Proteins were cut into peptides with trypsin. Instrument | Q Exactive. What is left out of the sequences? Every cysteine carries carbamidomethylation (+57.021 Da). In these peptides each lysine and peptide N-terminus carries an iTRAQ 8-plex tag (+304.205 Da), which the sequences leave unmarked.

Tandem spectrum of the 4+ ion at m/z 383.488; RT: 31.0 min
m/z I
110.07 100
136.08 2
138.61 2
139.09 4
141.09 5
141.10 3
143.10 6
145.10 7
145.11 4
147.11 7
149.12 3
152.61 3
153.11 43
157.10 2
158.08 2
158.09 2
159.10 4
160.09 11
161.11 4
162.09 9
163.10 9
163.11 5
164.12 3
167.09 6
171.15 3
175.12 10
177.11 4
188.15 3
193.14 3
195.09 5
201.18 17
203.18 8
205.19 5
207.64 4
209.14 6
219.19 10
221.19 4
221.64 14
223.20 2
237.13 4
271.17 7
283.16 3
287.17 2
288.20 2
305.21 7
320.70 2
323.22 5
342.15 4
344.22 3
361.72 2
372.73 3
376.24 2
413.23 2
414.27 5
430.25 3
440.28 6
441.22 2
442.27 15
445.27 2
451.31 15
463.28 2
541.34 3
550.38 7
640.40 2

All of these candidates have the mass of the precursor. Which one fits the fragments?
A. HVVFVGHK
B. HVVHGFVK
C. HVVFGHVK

Choice C (HVVFGHVK). How many b and y ions match? 8 for A, 8 for B and 10 for C.

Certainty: very strong, 99%
Ions assigned: 451.31 y1, 550.38 y2, 344.22 y3 2+, 372.73 y4 2+, 442.27 b1, 221.64 b1 2+, 541.34 b2, 271.17 b2 2+, 640.40 b3, 320.70 b3 2+, 414.27 a1, 342.15 internal FGH, 441.22 internal VFGH, 110.07 immonium H, 305.21 cleaved tag